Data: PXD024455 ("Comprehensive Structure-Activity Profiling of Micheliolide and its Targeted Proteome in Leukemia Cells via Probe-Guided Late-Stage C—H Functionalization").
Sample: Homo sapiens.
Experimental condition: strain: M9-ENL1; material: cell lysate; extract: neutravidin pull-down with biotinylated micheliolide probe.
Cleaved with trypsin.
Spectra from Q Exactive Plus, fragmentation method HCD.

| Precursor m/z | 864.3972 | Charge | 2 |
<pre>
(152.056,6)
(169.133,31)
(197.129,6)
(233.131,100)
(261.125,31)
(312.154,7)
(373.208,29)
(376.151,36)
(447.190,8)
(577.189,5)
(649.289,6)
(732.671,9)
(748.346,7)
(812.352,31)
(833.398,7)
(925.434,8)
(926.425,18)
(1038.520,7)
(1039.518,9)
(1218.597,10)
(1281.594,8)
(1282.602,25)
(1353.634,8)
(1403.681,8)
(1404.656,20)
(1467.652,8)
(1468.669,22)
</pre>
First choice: M[Oxidation]IDAGDALIYM[Oxidation]EPEK, 0.99
Modified residues: oxidation on M1 and oxidation on M11; Formula: C74H118N16O27S2; Precursor error: +0.3 ppm; Intensity explained: 64%; Backbone bonds with an ion: 8 of 14; Protein: Leucine--tRNA ligase, cytoplasmic (LARS1, Q9P2J5); Residues: 498-512; Taxon: Homo sapiens; Neutral mass: 1726.780 Da; Order not shown by the fragments: M1-I2, G5-A7, M11-E12, P13-K15
Annotated peaks:
233.131  a2
376.151  b3
261.125  b2
812.352  y6
373.208  y3
1039.518  y8 M+1
1467.652  y13
925.434  y7
1281.594  y11
447.190  b4
748.346  y6-CH4SO
312.154  b3-CH4SO
1038.520  y8
197.129  b2-CH4SO
649.289  y5